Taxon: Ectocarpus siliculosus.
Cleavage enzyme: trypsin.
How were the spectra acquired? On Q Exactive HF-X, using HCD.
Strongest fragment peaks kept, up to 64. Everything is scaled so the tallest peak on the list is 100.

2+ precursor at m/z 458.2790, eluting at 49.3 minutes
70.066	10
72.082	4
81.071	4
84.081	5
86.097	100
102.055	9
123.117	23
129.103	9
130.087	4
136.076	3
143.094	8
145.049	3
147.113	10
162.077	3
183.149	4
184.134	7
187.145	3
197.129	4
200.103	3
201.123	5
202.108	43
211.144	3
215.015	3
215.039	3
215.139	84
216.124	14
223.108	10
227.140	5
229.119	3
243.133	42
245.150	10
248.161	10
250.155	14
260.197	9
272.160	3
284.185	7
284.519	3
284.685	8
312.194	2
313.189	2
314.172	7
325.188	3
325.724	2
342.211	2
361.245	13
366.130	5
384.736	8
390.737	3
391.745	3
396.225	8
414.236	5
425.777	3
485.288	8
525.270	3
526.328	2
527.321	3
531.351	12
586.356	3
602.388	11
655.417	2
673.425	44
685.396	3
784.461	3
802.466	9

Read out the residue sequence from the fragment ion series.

The neutral mass is 914.543 Da for the 2+ precursor at m/z 458.2790.

y ladder, read from the C-terminal end, beginning with water plus a proton (19.018):
y1 147.113: +128.095 = K
y2 260.197: +113.084 = L/I
y3 361.245: +101.048 = T
y5 531.351: +170.106 = a gap that fits A + V, or G + L/I (order open)
y6 602.388: +71.037 = A
y7 673.425: +71.037 = A
y8 802.466: +129.041 = E
End of the y ladder to MH+: 113.08 = L/I

b ladder (N-terminus first), start = proton (1.007):
b2 243.133: +242.126 = a gap that fits E + L/I, or K + N (order open)
b3 314.172: +71.039 = A

Result: LEAA<gap 170.106>TLK, incomplete where a mass is shown. Read L as L or I.

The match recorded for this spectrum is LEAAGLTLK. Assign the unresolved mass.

170.106 Da is GL, whose residues add up to 170.106.
Total: 914.544 Da calculated, 914.543 Da from the precursor.

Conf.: very high
Peak identities:
84.08: imm(K-NH3)
86.10: imm(L/I)
102.06: imm(E)
129.10: y1-H2O
130.09: y1-NH3
147.11: y1
200.10: int AAG
215.14: a2
243.13: b2
260.20: y2
272.16: int GLT
313.19: int AAGL
314.17: b3
361.25: y3
531.35: y5
602.39: y6
655.42: y7-H2O
673.43: y7
784.46: y8-H2O
802.47: y8